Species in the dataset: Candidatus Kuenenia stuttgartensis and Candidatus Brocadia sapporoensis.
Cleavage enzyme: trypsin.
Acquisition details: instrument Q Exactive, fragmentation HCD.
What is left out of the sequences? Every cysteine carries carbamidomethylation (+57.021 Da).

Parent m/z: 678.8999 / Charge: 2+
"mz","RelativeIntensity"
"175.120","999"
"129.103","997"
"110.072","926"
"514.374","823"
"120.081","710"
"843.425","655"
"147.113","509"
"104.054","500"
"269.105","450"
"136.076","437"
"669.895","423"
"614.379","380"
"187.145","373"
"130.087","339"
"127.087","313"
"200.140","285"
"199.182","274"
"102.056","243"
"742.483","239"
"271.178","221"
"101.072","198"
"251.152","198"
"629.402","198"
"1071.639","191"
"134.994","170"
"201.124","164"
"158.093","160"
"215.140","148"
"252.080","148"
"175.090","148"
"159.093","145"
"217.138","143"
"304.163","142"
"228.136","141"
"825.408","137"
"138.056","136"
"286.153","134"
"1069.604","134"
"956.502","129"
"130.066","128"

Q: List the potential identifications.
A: ERDTLLDLILR
Est. probability: 0.99
Next best: none

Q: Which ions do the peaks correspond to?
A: 102.056 [a1], 158.093 [y1-NH3], 175.120 [y1], 271.178 [y2-NH3], 286.153 [b2], 514.374 [y4], 614.379 [y10++], 629.402 [y5], 669.895 [prec-H2O++], 742.483 [y6], 825.408 [b7-H2O], 843.425 [b7], 956.502 [b8], 1069.604 [b9], 1071.639 [y9]

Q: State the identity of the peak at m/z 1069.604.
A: The peak at m/z 1069.604 is the ion b9, which here means the first 9 residues (ERDTLLDLI), charge 1+.

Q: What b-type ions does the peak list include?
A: b2, b7, b8 and b9.

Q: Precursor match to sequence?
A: m/z (calc) = 678.8959; error = +5.9 ppm.

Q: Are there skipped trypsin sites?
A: The count is 1, after R2.